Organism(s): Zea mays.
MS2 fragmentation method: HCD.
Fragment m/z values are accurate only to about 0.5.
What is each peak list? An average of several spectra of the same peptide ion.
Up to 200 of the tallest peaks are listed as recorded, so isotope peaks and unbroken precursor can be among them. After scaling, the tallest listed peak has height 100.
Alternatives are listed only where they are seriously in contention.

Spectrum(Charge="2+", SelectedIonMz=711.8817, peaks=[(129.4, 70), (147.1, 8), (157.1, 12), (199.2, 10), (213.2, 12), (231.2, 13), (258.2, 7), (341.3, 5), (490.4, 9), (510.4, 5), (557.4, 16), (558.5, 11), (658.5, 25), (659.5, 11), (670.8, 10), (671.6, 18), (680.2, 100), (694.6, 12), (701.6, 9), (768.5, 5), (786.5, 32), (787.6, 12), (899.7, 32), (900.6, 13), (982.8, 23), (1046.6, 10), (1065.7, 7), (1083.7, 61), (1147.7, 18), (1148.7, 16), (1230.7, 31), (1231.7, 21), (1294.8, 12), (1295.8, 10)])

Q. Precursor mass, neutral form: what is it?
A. It is 1421.749 Da, since (m/z − 1.00728) × 2 gives that value.

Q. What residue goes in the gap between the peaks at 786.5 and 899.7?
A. The gap amounts to 113.2; the matching residue is leucine or isoleucine (L/I) at residue mass 113.1.

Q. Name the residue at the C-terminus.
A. R (arginine).

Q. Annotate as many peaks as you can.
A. y4 = 557.4; y5 = 658.5; y6 = 786.5; y7 = 899.7; y8 = 1046.6; y9 = 1147.7; y10 = 1294.8; y6-H2O = 768.5; b2-H2O = 258.2; b10-H2O = 1230.7; y5 isotope = 659.5; y6 isotope = 787.6; y7 isotope = 900.6; y9 isotope = 1148.7; y10 isotope = 1295.8

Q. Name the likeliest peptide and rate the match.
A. KFTM[+15.9949]LQTWPVR 0.99

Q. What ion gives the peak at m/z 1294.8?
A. The signal at m/z 1294.8 is annotated y10: the last 10 residues (FTMLQTWPVR), charge 1+.

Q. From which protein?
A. V-type proton ATPase catalytic subunit A (P49087), residues 142 to 152.